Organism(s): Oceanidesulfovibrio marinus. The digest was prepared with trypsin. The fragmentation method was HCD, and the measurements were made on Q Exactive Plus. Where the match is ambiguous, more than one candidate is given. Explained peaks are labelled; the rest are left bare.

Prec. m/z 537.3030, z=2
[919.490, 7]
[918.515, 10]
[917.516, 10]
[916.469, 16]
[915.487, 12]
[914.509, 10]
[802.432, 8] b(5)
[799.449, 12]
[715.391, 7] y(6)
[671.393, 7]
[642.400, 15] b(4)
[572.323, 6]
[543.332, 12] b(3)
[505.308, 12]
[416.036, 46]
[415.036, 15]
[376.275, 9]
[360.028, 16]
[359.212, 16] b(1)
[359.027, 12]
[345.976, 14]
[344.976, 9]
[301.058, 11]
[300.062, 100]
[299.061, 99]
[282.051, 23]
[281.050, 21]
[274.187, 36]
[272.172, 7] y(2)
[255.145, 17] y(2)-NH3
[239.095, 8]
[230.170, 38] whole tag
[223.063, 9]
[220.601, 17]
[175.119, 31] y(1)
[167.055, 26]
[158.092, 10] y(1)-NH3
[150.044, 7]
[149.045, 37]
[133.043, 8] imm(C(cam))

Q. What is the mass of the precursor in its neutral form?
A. The calculation (m/z − 1.00728) × 2 returns 1072.591 Da.

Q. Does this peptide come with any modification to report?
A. Yes. Modification entry: a TMT 6/10/11-plex tag on the N-terminus and carbamidomethylation on C5.

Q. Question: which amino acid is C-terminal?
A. That is arginine (R).

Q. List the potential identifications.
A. [TMT6plex]-ELAVC[Carbamidomethyl]PR
Certainty: near certain
Other possibilities: nothing close

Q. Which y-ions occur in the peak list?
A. y1, y2 and y6.

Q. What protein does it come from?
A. PAS domain S-box-containing protein/diguanylate cyclase (GGDEF) domain-containing protein (DQK91_08495, A0A6P1ZHG2), residues 94 to 100; the same sequence is also encoded elsewhere (other genes: 1).